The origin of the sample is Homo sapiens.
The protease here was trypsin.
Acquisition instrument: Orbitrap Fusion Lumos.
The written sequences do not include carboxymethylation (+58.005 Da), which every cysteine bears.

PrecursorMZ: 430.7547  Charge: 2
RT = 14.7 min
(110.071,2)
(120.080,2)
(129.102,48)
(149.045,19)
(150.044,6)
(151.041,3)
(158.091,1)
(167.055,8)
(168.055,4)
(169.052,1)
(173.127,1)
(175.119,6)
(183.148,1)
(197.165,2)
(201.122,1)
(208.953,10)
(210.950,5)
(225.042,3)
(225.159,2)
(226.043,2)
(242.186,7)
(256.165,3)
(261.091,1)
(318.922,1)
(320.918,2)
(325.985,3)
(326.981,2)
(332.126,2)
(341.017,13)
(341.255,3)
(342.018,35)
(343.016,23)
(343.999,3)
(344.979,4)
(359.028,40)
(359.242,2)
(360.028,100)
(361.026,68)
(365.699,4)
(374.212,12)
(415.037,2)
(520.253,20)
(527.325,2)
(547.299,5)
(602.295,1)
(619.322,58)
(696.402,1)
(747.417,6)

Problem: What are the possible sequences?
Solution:
- LKVCALR (95%)

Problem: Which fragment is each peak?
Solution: 158.091 is y1-17 | 175.119 is y1 | 225.159 is b2-17 | 242.186 is b2 | 332.126 is internal-VCA | 341.255 is b3 | 359.242 is y3 | 365.699 is y6-17^2+ | 374.212 is y6^2+ | 520.253 is y4 | 602.295 is y5-17 | 619.322 is y5 | 747.417 is y6

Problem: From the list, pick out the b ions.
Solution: b2 and b3.

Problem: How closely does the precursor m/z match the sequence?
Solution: Since the calculated m/z is 430.7548, the error works out to -0.1 ppm.

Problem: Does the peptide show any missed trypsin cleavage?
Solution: 1, located after K2.

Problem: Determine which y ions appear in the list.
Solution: y1, y3, y4, y5 and y6.